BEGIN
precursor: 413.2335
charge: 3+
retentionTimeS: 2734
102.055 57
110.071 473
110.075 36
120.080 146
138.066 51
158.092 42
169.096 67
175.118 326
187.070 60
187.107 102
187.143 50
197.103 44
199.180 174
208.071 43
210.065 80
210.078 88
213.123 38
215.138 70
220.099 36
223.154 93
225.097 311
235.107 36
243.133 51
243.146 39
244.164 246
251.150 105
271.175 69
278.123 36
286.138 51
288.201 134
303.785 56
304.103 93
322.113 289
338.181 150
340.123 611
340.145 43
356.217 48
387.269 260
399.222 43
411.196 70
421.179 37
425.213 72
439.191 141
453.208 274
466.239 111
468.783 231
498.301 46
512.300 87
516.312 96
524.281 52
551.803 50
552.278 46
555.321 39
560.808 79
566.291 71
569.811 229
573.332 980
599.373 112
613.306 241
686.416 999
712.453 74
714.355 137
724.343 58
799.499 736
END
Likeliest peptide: VDSHLLGEVLR - 99%
Modifications: none | Elemental formula: C54H92N16O17 | Calculated mass: 1236.6826 Da | Precursor mass error: -3.2 ppm | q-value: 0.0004 | Precursor neutral mass: 1236.679 Da | Stretches of unproven order: none
Fragment annotation: 686.416 y6, 573.332 y5, 799.499 y7, 340.123 int. DSH, 110.071 H immonium, 175.118 y1, 225.097 int. SH, 322.113 int. DSH-18, 453.208 int. DSHL, 387.269 y3, 468.783 y8^2+, 569.811 y10^2+, 338.181 int. SHL, 439.191 b4, 288.201 y2, 251.150 int. HL, 187.107 a2, 516.312 y4, 223.154 int. HL-28, 512.300 y9^2+, 560.808 y10-18^2+, 411.196 a4, 271.175 y2-17, 187.070 int. GE, 102.055 E immonium, 524.281 a5, 286.138 int. GEV, 552.278 b5, 498.301 y4-18, 197.103 int. SH-28, 399.222 int. LGEV, 158.092 y1-17, 555.321 y5-18, 421.179 b4-18, 220.099 b4^2+

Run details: The specimen is from Actinia fragacea. The protease here was trypsin. Spectra were recorded on Q Exactive HF using HCD fragmentation.